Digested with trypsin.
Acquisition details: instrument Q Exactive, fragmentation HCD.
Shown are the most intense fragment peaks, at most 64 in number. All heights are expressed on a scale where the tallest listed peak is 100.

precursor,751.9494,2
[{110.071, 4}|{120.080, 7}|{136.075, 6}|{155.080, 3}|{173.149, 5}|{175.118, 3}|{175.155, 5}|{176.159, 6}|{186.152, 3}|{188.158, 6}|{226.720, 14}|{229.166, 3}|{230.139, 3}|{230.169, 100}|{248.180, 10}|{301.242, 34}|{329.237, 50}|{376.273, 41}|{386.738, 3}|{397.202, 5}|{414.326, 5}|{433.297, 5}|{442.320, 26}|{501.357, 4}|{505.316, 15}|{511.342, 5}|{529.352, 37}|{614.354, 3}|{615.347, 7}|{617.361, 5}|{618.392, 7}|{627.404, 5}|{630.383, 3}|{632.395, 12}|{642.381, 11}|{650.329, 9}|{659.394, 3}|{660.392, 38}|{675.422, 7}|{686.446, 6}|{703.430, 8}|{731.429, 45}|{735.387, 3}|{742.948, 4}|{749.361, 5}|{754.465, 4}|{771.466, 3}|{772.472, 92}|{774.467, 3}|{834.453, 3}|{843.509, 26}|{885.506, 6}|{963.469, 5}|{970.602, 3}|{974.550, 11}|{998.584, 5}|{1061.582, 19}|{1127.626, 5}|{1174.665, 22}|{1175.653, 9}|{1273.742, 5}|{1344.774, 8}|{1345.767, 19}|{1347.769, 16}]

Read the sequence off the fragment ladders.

With a charge of 2+, the precursor at m/z 751.9494 amounts to 1501.884 Da as a neutral molecule.

The y-ion series, read from the C-terminus, with a start of 19.018 (water plus a proton):
y1 376.273: +357.255 = K(+229.16)
y2 505.316: +129.043 = E
y4 675.422: +170.106 = tentatively A + V, or G + L/I, order unknown
y5 772.472: +97.050 = P
y6 843.509: +71.037 = A
y7 974.550: +131.041 = M
y8 1061.582: +87.032 = S
y9 1174.665: +113.083 = L/I
Last y -> MH+ (whole peptide): 328.23 = V with the terminal +229.16

b ions in order from the N-terminus, measured from a proton (1.007):
b1 329.237: +328.230 = V with the terminal +229.16
b2 442.320: +113.083 = L/I
b3 529.352: +87.032 = S
b4 660.392: +131.040 = M
b5 731.429: +71.037 = A
b7 885.506: +154.077 = tentatively G + P, order unknown
b8 998.584: +113.078 = L/I
b9 1127.626: +129.042 = E
What remains between the final b ion and the whole peptide (MH+, less water)? 357.25 = K(+229.16)

Across the two ladders, b 885.506 to the complement of y 675.422: 57.03 = G

(tmt)-VLSMAPGLEK(tmt) matches; calculated mass 1501.894 Da. Telling L from I takes more than these masses.

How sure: 99%
Peak labels:
155.080	internal PG
230.169	tag ion
301.242	a1
329.237	b1
376.273	y1
386.738	y5++
397.202	internal PGLE
414.326	a2
442.320	b2
501.357	a3
505.316	y2
511.342	b3-H2O
529.352	b3
632.395	a4
642.381	b4-H2O
660.392	b4
675.422	y4
703.430	a5
731.429	b5
742.948	precursor-H2O++
754.465	y5-H2O
772.472	y5
843.509	y6
885.506	b7
970.602	a8
974.550	y7
998.584	b8
1061.582	y8
1127.626	b9
1174.665	y9
1175.653	y9 iso1